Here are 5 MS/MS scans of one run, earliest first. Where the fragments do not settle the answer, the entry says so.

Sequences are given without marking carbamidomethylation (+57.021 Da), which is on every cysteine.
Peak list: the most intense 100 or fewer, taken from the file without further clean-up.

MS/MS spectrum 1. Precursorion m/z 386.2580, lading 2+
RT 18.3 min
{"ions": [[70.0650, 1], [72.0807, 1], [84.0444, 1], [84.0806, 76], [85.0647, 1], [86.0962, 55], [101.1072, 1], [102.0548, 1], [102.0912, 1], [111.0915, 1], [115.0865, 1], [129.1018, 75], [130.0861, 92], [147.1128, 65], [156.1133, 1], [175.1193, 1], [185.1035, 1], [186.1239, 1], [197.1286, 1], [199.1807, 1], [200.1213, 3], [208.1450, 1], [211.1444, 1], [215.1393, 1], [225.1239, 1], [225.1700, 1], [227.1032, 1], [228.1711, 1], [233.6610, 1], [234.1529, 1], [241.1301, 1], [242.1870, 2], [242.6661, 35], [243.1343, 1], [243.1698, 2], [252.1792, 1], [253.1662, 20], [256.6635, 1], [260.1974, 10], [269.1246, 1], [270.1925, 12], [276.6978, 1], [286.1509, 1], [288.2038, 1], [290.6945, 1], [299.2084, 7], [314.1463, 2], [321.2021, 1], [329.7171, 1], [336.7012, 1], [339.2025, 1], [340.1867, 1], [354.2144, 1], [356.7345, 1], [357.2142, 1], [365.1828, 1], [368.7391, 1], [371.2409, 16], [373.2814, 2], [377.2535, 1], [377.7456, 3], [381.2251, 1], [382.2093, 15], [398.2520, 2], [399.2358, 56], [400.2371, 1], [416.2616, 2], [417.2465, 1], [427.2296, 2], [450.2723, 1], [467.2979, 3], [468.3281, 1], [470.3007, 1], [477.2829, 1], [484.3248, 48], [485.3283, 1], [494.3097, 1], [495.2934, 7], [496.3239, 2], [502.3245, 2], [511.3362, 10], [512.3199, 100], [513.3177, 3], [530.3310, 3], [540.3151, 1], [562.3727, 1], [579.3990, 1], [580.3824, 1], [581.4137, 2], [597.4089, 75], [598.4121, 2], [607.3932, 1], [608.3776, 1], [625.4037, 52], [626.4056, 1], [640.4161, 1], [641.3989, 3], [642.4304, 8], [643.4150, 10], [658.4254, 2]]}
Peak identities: nothing assigned
Sequence: no reliable match

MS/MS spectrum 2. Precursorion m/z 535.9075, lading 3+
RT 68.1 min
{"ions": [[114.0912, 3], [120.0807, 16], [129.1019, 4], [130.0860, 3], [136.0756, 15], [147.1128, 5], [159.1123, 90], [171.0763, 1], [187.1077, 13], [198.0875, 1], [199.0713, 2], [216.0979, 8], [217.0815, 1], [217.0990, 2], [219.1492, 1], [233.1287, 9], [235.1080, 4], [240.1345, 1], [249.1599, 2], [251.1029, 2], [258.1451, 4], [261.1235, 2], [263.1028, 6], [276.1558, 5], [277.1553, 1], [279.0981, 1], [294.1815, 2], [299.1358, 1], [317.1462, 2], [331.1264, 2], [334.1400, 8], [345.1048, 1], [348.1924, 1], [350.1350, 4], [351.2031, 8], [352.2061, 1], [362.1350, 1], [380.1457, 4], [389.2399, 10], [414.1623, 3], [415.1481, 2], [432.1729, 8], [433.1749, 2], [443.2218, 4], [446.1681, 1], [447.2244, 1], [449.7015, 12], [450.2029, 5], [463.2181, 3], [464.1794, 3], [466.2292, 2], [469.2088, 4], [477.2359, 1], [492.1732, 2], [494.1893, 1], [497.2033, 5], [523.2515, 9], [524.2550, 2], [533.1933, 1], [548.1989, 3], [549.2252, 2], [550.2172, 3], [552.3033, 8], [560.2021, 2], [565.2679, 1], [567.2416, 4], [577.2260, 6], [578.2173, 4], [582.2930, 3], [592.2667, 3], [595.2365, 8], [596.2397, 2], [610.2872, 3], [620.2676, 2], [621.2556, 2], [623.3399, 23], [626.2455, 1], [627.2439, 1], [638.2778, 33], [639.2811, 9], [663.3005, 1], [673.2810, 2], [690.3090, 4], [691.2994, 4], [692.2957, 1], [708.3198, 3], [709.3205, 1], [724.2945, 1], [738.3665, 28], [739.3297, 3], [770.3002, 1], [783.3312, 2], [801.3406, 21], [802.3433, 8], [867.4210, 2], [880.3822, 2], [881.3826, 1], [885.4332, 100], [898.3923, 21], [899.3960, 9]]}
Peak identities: nothing assigned
Sequence: no confident match

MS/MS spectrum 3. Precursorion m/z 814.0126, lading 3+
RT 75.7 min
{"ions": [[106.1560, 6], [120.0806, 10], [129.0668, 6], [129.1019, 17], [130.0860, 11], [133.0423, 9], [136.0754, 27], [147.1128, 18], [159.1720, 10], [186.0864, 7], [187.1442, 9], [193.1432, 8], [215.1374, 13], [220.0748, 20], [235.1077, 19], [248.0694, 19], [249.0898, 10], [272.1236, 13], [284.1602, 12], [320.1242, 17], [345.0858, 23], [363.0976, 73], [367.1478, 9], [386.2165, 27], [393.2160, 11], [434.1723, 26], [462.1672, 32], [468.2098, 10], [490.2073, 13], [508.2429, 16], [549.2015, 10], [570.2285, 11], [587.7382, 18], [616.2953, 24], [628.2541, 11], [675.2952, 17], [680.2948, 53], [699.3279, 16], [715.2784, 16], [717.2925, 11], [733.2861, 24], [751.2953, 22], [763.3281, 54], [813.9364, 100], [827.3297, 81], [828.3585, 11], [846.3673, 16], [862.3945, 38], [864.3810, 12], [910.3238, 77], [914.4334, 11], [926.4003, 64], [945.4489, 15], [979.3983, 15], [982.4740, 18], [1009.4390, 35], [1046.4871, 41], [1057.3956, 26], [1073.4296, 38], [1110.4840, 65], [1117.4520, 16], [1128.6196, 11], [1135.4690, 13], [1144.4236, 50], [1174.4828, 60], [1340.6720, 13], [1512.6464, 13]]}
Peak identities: nothing assigned
Sequence: no confident match

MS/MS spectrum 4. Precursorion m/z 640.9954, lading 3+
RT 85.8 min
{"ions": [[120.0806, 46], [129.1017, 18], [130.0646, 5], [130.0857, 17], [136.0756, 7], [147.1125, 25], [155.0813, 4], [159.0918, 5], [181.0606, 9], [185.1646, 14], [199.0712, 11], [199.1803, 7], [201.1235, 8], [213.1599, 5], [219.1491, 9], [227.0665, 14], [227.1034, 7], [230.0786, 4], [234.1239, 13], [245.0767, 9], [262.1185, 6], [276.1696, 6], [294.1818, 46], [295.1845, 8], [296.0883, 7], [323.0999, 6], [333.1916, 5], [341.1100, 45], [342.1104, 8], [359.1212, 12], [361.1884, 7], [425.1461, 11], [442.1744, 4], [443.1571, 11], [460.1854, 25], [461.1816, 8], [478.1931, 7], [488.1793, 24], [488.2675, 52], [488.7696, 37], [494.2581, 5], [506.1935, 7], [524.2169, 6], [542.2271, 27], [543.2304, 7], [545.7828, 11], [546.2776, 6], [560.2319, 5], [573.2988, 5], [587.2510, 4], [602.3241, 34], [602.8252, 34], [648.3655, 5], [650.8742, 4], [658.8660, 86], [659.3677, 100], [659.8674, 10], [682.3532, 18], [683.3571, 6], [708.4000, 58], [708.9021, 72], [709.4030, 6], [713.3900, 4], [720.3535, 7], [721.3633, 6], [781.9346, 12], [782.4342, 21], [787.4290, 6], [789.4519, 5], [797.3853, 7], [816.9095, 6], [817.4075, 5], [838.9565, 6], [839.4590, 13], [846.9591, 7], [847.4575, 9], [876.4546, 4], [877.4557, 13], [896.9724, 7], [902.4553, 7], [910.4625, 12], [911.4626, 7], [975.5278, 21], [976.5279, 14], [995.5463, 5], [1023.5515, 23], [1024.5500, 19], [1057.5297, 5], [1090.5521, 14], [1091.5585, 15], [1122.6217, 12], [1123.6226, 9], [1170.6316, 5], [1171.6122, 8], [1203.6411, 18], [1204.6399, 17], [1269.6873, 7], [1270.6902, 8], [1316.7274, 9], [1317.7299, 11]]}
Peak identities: nothing assigned
Sequence: unknown

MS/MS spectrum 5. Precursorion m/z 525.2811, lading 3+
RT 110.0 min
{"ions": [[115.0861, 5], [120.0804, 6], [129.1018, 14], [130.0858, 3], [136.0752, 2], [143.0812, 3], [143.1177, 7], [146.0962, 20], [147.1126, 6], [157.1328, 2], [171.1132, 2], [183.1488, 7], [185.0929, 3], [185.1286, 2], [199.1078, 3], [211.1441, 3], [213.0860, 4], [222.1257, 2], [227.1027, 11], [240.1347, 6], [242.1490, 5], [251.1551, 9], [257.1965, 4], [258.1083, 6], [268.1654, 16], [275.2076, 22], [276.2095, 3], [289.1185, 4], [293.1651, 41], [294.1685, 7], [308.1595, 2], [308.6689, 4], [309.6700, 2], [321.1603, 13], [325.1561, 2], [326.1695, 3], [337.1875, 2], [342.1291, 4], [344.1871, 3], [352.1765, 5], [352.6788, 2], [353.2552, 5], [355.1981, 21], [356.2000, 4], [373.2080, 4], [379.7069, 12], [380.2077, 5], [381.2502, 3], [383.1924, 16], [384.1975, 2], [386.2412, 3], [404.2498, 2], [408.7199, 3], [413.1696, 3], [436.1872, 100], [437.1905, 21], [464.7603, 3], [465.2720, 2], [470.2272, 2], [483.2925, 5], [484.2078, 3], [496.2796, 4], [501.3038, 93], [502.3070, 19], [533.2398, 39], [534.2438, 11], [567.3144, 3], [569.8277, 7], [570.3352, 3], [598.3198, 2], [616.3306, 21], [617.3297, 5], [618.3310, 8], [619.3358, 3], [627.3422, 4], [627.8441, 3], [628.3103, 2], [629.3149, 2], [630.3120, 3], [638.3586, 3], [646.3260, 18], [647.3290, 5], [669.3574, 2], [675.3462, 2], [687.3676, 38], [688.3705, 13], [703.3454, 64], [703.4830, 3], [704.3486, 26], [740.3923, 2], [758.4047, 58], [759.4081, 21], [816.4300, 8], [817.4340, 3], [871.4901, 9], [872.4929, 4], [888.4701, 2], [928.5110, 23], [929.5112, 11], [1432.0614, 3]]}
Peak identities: nothing assigned
Sequence: no confident match

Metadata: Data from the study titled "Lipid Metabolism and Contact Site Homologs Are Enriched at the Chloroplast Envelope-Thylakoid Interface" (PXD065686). The sample was obtained from Lathyrus oleraceus. Sample details: material: chloroplast membrane fraction; extract: sucrose gradient membrane fraction, in-gel tryptic digest. Digestion: trypsin. Mass spectrometer used: Orbitrap Eclipse.